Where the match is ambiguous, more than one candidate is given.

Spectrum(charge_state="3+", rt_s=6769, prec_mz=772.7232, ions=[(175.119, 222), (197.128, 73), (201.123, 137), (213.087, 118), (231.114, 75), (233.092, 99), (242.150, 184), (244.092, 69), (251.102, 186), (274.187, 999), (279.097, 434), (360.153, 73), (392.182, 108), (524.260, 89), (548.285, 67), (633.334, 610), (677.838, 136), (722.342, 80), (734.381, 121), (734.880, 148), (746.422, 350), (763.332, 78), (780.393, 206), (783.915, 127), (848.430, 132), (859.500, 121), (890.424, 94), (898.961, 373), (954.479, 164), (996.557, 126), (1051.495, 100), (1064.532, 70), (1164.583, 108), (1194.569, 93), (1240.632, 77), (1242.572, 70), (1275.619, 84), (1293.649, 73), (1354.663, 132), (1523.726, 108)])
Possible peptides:
* YDLQTEVLNEDHILPFDVR [0.99]
Modified residues: none
Theoretical neutral mass: 2315.1434 Da
Error: +1.9 ppm
Matched intensity: 73%
Backbone bonds with an ion: 14 of 18
Source protein: adenine deaminase (BATR1942_00810, A0ABM5LTD1)
Species: Bacillus atrophaeus
Order not fixed by the main ion series: Y1-D2, E10-D11, P15-D17
Fragment assignments: y1 (175.119); y2 (274.187); y5 (633.334); y6 (746.422); y7 (859.500); y8 (996.557); y10 (1240.632); y11 (1354.663); y11(2+) (677.838); y12(2+) (734.381); y13(2+) (783.915); y14(2+) (848.430); y15(2+) (898.961); b2 (279.097); b3 (392.182); y16-NH3(2+) (954.479); a2 (251.102); internal LQ (242.150); internal NE (244.092); internal PFD (360.153); y12(2+) M+1 (734.880)

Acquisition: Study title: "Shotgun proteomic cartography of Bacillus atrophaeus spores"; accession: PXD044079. Derived from Bacillus atrophaeus ATCC 9372. Sample conditions: strain: ATCC 9372; material: spores; extract: SDS-PAGE single band, trypsin digest. enzyme=trypsin. The instrument used was Q Exactive HF.